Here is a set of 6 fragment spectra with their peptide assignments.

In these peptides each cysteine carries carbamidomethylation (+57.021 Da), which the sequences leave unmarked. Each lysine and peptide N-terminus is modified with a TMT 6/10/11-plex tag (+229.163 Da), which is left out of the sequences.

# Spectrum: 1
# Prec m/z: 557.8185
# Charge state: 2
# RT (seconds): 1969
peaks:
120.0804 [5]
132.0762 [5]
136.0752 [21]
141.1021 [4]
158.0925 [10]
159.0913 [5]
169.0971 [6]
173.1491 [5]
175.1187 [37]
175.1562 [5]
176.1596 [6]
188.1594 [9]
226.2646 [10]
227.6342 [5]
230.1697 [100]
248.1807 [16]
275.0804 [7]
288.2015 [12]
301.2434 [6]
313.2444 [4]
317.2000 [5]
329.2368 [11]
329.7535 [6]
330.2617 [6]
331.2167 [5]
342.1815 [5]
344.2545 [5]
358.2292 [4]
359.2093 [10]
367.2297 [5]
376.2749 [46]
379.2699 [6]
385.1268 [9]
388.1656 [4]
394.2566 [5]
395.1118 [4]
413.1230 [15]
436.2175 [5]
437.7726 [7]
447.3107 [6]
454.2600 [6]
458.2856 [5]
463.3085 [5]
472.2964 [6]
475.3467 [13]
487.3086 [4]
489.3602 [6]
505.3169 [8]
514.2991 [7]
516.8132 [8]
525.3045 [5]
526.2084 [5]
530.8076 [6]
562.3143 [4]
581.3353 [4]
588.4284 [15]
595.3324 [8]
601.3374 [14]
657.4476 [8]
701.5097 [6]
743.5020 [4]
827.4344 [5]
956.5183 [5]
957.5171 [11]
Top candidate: ELEPELR
Confidence: 95%
Alternatives: none found
Elemental formula: C46[13C]4H84N11[15N]O16
Mass error: -0.7 ppm
Order not fixed by the main ion series: P4-E5
Matched peaks:
  175.1187 y1
  288.2015 y2
  514.2991 y4
  359.2093 b1
  472.2964 b2
  601.3374 b3
  827.4344 b5
  158.0925 y1-NH3
  331.2167 a1
  230.1697 cleaved tag

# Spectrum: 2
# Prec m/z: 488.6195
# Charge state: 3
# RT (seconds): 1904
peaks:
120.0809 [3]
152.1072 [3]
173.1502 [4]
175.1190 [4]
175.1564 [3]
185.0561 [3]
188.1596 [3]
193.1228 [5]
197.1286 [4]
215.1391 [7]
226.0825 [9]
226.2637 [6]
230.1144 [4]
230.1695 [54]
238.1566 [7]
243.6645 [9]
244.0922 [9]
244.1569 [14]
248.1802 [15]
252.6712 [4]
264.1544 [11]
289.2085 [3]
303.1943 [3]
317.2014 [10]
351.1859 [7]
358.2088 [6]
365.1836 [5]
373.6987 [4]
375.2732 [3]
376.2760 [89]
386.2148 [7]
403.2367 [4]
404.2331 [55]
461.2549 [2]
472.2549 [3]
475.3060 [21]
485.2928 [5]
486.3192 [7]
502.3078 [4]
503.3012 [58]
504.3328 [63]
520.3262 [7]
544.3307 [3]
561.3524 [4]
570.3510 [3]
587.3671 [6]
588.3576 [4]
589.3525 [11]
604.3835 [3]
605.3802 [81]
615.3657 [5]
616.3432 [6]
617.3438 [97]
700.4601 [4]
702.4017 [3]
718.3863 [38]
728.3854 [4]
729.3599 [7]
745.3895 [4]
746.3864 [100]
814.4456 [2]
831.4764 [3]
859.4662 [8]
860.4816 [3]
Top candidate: SSVNELTQK
Confidence: 99%
Alternatives: none found
Elemental formula: C57[13C]8H112N14[15N]2O21
Mass error: -2.1 ppm
Order not fixed by the main ion series: none
Matched peaks:
  376.2760 y1
  504.3328 y2
  252.6712 y2++
  605.3802 y3
  303.1943 y3++
  317.2014 b1
  404.2331 b2
  503.3012 b3
  617.3438 b4
  746.3864 b5
  859.4662 b6
  486.3192 y2-H2O
  244.1569 y2-NH3++
  587.3671 y3-H2O
  588.3576 y3-NH3
  700.4601 y4-H2O
  485.2928 b3-H2O
  729.3599 b5-NH3
  289.2085 a1
  475.3060 a3
  589.3525 a4
  718.3863 a5
  831.4764 a6
  197.1286 int LT-H2O
  215.1391 int LT
  226.0825 int NE-H2O
  230.1144 int TQ
  244.0922 int NE
  230.1695 cleaved tag

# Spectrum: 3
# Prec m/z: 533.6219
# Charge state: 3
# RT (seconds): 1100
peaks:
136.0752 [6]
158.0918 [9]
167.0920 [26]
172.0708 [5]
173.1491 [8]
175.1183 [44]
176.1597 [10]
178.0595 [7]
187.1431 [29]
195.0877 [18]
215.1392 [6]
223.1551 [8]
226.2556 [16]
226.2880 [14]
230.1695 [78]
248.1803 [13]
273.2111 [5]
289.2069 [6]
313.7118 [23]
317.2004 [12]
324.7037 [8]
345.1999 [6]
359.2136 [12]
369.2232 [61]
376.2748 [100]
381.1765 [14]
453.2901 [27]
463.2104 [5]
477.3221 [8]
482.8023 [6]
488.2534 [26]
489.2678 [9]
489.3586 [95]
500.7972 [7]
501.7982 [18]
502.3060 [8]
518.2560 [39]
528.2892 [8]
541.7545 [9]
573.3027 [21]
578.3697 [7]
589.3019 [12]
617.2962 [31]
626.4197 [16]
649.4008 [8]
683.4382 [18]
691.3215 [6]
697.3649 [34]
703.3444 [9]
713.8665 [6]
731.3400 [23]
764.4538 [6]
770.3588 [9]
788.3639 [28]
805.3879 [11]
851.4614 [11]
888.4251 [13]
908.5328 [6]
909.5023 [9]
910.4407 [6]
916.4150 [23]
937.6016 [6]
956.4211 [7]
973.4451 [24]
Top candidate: EEENGQGHLK
Confidence: 99%
Alternatives: none found
Elemental formula: C62[13C]8H113N17[15N]2O23
Mass error: -1.7 ppm
Order not fixed by the main ion series: none
Matched peaks:
  376.2748 y1
  489.3586 y2
  626.4197 y3
  313.7118 y3++
  683.4382 y4
  359.2136 b1
  488.2534 b2
  617.2962 b3
  731.3400 b4
  788.3639 b5
  916.4150 b6
  973.4451 b7
  770.3588 b5-H2O
  956.4211 b7-NH3
  589.3019 a3
  703.3444 a4
  888.4251 a6
  230.1695 cleaved tag

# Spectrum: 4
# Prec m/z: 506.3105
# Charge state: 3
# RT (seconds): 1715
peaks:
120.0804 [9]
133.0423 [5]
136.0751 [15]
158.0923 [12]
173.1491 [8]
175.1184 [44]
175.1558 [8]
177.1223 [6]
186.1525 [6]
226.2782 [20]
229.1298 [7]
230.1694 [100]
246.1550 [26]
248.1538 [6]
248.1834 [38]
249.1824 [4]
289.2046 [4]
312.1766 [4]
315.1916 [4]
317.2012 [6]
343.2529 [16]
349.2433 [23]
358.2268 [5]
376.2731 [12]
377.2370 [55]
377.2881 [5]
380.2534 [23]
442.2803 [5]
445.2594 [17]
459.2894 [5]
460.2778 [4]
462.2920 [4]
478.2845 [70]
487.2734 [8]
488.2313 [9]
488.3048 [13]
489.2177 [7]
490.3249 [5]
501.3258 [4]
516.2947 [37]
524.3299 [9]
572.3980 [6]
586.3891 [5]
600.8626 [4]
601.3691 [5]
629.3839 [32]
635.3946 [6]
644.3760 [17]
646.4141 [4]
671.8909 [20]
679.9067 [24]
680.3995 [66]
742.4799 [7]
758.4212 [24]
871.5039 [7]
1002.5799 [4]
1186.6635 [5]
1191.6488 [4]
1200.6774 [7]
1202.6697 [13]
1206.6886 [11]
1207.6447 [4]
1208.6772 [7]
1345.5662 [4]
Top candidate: SQALELNKR
Confidence: 99%
Alternatives: none found
Elemental formula: C60[13C]8H119N17[15N]2O19
Mass error: -2.8 ppm
Order not fixed by the main ion series: N7-K8
Matched peaks:
  175.1184 y1
  646.4141 y3
  380.2534 y4++
  358.2268 y7+++
  600.8626 y8++
  317.2012 b1
  445.2594 b2
  516.2947 b3
  629.3839 b4
  758.4212 b5
  871.5039 b6
  158.0923 y1-NH3
  742.4799 y4-NH3
  289.2046 a1
  488.3048 a3
  230.1694 cleaved tag
  601.3691 y8++ 13C

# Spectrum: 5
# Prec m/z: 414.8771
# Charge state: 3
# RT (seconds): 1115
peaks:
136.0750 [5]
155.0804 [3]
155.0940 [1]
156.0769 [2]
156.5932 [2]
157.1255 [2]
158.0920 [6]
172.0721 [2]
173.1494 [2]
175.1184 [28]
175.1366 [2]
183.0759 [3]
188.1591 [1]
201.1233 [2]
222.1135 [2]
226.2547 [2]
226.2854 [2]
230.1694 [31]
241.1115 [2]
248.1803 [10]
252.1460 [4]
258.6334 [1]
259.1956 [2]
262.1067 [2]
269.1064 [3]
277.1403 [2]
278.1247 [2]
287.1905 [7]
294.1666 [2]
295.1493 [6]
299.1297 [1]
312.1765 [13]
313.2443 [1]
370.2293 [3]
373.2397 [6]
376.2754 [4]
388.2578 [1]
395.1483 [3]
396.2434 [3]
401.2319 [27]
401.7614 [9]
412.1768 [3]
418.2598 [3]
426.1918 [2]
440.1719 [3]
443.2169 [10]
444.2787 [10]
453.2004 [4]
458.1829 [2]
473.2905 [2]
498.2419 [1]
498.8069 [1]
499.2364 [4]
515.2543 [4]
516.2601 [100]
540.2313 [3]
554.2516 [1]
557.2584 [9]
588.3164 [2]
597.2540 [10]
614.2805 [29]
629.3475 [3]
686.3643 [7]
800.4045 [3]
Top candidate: GNDLGNMHR
Confidence: 99%
Alternatives: none found
Elemental formula: C47[13C]4H84N17[15N]O16S
Mass error: -3.5 ppm
Order not fixed by the main ion series: none
Matched peaks:
  175.1184 y1
  312.1765 y2
  156.5932 y2++
  443.2169 y3
  222.1135 y3++
  557.2584 y4
  614.2805 y5
  287.1905 b1
  401.2319 b2
  516.2601 b3
  629.3475 b4
  686.3643 b5
  800.4045 b6
  158.0920 y1-NH3
  294.1666 y2-H2O
  295.1493 y2-NH3
  426.1918 y3-NH3
  540.2313 y4-NH3
  597.2540 y5-NH3
  299.1297 y5-NH3++
  499.2364 b3-NH3
  259.1956 a1
  373.2397 a2
  172.0721 int GN
  241.1115 int MH-CO
  269.1064 int MH
  440.1719 int GNMH
  230.1694 cleaved tag

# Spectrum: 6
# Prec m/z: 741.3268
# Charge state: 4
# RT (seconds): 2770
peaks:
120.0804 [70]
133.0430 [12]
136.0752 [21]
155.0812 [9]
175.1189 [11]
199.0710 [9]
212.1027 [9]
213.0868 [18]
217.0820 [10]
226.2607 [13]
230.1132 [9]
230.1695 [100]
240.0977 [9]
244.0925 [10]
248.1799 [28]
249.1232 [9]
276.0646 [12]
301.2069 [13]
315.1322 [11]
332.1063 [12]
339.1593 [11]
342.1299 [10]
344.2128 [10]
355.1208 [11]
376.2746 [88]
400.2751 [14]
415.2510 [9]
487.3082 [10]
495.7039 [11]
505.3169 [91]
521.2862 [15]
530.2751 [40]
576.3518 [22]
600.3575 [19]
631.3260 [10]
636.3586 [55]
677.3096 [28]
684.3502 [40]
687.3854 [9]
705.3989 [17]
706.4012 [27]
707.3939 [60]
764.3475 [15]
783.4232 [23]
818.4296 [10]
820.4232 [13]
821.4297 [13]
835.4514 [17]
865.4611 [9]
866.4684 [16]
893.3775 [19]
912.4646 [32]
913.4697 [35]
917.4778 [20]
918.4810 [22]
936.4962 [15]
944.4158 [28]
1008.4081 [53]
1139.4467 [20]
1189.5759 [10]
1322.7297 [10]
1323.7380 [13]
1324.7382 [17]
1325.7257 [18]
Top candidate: NADM[Oxidation]SEDMQQDAVDCATQAMEK
Confidence: 99%
Alternatives: none found
Elemental formula: C111[13C]8H194N30[15N]2O47S4
Mass error: -2.9 ppm
Order not fixed by the main ion series: Q9-A16
Matched peaks:
  376.2746 y1
  505.3169 y2
  636.3586 y3
  707.3939 y4
  835.4514 y5
  936.4962 y6
  344.2128 b1
  415.2510 b2
  530.2751 b3
  677.3096 b4
  764.3475 b5
  893.3775 b6
  1008.4081 b7
  1139.4467 b8
  487.3082 y2-H2O
  818.4296 y5-NH3
  918.4810 y6-H2O
  944.4158 b7-CH4SO
  332.1063 int SED
  133.0430 imm(C(cam))
  230.1695 cleaved tag

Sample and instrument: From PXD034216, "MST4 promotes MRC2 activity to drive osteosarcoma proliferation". The specimen is from Homo sapiens. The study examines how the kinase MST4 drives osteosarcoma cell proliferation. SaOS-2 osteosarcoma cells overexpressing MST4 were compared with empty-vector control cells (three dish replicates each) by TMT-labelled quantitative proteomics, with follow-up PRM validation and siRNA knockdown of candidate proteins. The proteins had been digested by trypsin. Instrument used: Orbitrap Fusion. Fragmentation used: HCD.